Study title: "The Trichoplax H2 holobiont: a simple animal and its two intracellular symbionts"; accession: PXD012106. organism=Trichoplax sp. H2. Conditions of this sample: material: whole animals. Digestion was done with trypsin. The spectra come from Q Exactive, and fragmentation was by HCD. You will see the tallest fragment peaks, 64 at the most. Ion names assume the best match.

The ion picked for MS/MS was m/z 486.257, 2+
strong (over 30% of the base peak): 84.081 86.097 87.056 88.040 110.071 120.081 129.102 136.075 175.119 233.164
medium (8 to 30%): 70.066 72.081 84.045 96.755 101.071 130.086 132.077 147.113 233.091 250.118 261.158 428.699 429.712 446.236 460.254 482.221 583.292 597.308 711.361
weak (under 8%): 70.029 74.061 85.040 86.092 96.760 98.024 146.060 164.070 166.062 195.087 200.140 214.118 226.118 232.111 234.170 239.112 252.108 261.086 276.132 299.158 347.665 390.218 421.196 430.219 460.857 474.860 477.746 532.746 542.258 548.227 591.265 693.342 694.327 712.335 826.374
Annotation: 147.113: y1; 446.236: y4; 583.292: y5; 429.712: y7^2+; 261.158: b2; 711.361: b6; 129.102: y1-H2O; 130.086: y1-NH3; 421.196: y7-NH3^2+; 693.342: b6-H2O; 694.327: b6-NH3; 347.665: b6-NH3^2+; 233.164: a2; 477.746: precursor-NH3^2+; 252.108: internal HN; 276.132: internal FQ; 84.045: Imm-Q-NH3; 84.081: Imm-K-NH3; 86.097: Imm-L/I; 87.056: Imm-N; 101.071: Imm-Q; 110.071: Imm-H; 120.081: Imm-F; 234.170: a2 M+1
Match: LFQHNANK (near certain)
Modifications: none
Calculated mass: 970.4985 Da
Explained intensity: 64%
Bond coverage: 6 of 7
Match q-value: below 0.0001
Source protein: PID domain-containing protein (TRIADDRAFT_58883, B3S3X8)
Neutral mass: 970.499 Da
Probably mixed in: NYDTHNDHGIDR (3+, m/z 486.21): 175.119: y1; 460.254: y4; 597.308: y5; 712.335: y6; 826.374: y7